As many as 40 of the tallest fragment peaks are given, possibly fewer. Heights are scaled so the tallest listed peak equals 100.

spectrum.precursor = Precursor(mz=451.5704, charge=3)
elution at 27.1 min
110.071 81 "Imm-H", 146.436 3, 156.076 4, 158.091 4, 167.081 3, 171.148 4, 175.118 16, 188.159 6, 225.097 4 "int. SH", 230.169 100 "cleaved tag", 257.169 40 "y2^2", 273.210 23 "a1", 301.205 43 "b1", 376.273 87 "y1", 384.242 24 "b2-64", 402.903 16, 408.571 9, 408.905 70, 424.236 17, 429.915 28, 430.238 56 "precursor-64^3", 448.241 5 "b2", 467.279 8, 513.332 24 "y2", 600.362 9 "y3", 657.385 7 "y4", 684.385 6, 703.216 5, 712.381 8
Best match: [+229.1629]-AM[+15.9949]M[+15.9949]TGSHK[+229.1629] (99%)
Mods: a TMT 6/10/11-plex tag on the N-terminus, oxidation on M2, oxidation on M3 and a TMT 6/10/11-plex tag on K8; Precursor mass error: -7.4 ppm; Explained intensity: 71%; Backbone bonds with an ion: 6 of 7; Protein: Carnitine O-palmitoyltransferase 1, muscle isoform (Cpt1b, Q63704); Protein positions: 618-625; Species: Rattus norvegicus

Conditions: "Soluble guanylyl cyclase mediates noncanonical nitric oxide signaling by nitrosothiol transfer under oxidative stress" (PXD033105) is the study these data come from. Species in the dataset: Mus musculus and Rattus norvegicus. Peptides were produced with trypsin as the protease. The peptides were measured on Q Exactive HF.